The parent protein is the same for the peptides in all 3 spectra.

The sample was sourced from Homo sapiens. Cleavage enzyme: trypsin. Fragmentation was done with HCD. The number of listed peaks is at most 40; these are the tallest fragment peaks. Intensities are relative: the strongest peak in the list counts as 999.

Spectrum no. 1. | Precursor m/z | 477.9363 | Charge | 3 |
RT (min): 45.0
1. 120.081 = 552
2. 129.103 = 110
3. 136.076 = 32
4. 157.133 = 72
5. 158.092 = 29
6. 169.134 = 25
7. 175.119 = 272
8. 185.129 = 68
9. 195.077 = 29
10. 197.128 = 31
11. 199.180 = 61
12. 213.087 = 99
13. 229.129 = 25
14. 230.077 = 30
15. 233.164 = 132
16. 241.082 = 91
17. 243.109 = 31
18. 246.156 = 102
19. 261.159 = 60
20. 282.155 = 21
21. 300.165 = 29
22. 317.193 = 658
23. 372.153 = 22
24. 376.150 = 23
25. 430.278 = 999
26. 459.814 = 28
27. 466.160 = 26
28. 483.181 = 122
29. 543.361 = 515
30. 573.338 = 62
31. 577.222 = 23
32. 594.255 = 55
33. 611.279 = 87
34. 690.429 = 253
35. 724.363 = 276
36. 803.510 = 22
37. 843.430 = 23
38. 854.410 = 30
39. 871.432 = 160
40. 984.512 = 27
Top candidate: EENQKIFLLAAR, probability 0.99
Matched peaks: 175.119 is y1 | 246.156 is y2 | 317.193 is y3 | 430.278 is y4 | 543.361 is y5 | 690.429 is y6 | 803.510 is y7 | 158.092 is y1-NH3 | 229.129 is y2-NH3 | 300.165 is y3-NH3 | 241.082 is b2-H2O | 483.181 is b4-H2O | 611.279 is b5-H2O | 724.363 is b6-H2O | 871.432 is b7-H2O | 984.512 is b8-H2O | 157.133 is int(LA-CO) | 185.129 is int(LA) | 233.164 is int(IF-CO) | 243.109 is int(NQ) | 261.159 is int(IF) | 372.153 is int(ENQ) | 120.081 is Imm-F

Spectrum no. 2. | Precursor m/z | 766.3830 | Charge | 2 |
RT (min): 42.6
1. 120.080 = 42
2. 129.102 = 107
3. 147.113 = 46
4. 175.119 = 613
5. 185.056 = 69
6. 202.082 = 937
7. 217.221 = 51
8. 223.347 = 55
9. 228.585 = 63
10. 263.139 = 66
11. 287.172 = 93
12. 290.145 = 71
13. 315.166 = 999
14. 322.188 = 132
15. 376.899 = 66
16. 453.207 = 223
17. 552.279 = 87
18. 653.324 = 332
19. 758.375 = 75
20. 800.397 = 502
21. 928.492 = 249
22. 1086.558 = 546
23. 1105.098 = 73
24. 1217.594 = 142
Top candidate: SNLMGTKFTVYDR, probability 0.99
Matched peaks: 175.119 is y1 | 290.145 is y2 | 453.207 is y3 | 552.279 is y4 | 653.324 is y5 | 800.397 is y6 | 928.492 is y7 | 1086.558 is y9 | 1217.594 is y10 | 202.082 is b2 | 315.166 is b3 | 185.056 is b2-NH3 | 287.172 is a3 | 263.139 is int(VY) | 120.080 is Imm-F

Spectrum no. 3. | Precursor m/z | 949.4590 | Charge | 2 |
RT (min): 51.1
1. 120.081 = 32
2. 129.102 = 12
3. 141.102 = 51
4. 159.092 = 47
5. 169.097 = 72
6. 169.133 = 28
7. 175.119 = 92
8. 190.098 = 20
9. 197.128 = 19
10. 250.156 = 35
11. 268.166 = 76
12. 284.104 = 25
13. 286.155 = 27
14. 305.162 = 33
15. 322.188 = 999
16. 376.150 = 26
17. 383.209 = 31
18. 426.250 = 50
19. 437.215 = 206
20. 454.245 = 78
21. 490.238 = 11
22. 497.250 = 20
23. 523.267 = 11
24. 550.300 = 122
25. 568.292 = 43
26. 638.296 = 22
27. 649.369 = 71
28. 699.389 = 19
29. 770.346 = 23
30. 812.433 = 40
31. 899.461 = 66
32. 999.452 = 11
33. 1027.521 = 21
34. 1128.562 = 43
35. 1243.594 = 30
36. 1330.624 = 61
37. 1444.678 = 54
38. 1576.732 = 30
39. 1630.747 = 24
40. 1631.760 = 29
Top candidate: APVWNSDTQSYVLN(+0.98)FR, probability 0.99
Matched peaks: 175.119 is y1 | 322.188 is y2 | 437.215 is y3 | 550.300 is y4 | 649.369 is y5 | 812.433 is y6 | 899.461 is y7 | 1027.521 is y8 | 1128.562 is y9 | 1243.594 is y10 | 1330.624 is y11 | 1444.678 is y12 | 1630.747 is y13 | 169.097 is b2 | 268.166 is b3 | 454.245 is b4 | 568.292 is b5 | 770.346 is b7 | 999.452 is b9 | 1576.732 is b14 | 305.162 is y2-NH3 | 250.156 is b3-H2O | 638.296 is b6-NH3 | 141.102 is a2 | 426.250 is a4 | 169.133 is int(PV-CO) | 197.128 is int(PV) | 286.155 is int(VW) | 383.209 is int(PVW) | 497.250 is int(PVWN) | 120.081 is Imm-F | 159.092 is Imm-W | 1631.760 is y13 M+1

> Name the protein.
Tubby-related protein 3 (TULP3, O75386).

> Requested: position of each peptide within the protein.
EENQKIFLLAAR (228-239), SNLMGTKFTVYDR (271-283), APVWNSDTQSYVLNFR (365-380).

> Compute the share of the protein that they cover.
Coverage 9% (41/442 residues).